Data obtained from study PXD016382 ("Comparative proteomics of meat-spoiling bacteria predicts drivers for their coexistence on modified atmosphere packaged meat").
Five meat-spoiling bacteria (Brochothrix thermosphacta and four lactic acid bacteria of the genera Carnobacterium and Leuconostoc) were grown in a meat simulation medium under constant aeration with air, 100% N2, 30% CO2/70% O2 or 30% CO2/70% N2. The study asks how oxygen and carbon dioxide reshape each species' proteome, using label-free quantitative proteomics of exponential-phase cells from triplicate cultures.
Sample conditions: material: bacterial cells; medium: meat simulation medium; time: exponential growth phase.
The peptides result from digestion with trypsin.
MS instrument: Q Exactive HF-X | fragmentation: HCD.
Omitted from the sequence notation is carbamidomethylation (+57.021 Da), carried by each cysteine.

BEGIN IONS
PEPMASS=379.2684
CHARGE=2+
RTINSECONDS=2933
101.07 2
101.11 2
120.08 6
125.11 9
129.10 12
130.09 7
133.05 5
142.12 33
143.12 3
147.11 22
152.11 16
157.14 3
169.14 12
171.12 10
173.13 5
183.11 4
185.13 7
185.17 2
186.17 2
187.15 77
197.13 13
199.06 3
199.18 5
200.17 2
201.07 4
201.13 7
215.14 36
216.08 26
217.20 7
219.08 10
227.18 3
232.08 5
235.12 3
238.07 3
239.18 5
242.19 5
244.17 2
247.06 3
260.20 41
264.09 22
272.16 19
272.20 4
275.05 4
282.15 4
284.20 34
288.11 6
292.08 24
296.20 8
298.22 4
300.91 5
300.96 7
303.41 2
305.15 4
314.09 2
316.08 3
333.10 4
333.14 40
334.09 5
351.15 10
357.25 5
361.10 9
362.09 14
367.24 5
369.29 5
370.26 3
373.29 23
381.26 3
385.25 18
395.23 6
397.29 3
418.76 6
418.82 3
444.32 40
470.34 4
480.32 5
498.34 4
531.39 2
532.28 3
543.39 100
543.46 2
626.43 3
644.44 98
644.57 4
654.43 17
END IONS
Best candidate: LTVALLK (confident)
Mods: none; Formula: C36H68N8O9; Calculated mass: 756.5109 Da; Intensity explained: 63%; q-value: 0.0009; Order not shown by the fragments: none
Interpreted peaks: y1 = 147.11 | y2 = 260.20 | y3 = 373.29 | y4 = 444.32 | y5 = 543.39 | y6 = 644.44 | b2 = 215.14 | b4 = 385.25 | b5 = 498.34 | y1-H2O = 129.10 | y1-NH3 = 130.09 | y2-H2O = 242.19 | y6-H2O = 626.43 | b2-H2O = 197.13 | b3-H2O = 296.20 | b4-H2O = 367.24 | b5-H2O = 480.32 | a2 = 187.15 | a4 = 357.25 | a5 = 470.34 | prec-H2O++ = 370.26 | VA-CO internal = 143.12 | AL-CO internal = 157.14 | VA internal = 171.12 | TV-CO internal = 173.13 | TV-H2O internal = 183.11 | AL internal = 185.13 | LL-CO internal = 199.18 | TV internal = 201.13 | LL internal = 227.18 | TVA internal = 272.16 | VAL internal = 284.20 | ALL internal = 298.22 | VALL internal = 397.29 | immonium K = 101.11